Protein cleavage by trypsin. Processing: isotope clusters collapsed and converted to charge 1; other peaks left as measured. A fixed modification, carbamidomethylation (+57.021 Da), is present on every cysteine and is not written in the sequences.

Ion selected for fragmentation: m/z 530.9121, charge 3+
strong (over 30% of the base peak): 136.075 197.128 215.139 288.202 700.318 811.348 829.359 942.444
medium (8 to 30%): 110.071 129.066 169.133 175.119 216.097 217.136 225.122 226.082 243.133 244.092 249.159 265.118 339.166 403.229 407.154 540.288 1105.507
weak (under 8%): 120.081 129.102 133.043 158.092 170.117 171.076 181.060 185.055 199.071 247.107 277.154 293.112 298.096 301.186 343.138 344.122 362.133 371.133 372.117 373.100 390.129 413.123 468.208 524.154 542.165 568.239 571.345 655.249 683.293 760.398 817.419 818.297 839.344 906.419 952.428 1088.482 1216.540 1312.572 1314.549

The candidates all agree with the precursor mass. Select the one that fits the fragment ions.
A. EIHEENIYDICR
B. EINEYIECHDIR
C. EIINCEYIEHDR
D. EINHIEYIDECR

The answer is EINEYIECHDIR, option B. Totals of matched b and y ions: 2 for A, 9 for B, 2 for C and 2 for D.

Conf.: 0.99
Identified fragments: imm H (110.071) | imm C(cam) (133.043) | imm Y (136.075) | y1-NH3 (158.092) | y1 (175.119) | a2 (215.139) | internal NE-CO (216.097) | b2-H2O (225.122) | internal NE-H2O (226.082) | b2 (243.133) | internal NE (244.092) | internal YI-CO (249.159) | internal EY-CO (265.118) | internal YI (277.154) | y2 (288.202) | internal EY (293.112) | internal CH (298.096) | b3-H2O (339.166) | y3 (403.229) | internal NEY (407.154) | internal CHD (413.123) | b4-H2O (468.208) | y4 (540.288) | internal ECHD (542.165) | y5-NH3 (683.293) | y5 (700.318) | y6-H2O (811.348) | y6 (829.359) | y7 (942.444) | y8-NH3 (1088.482) | y8 (1105.507) | y9-H2O (1216.540)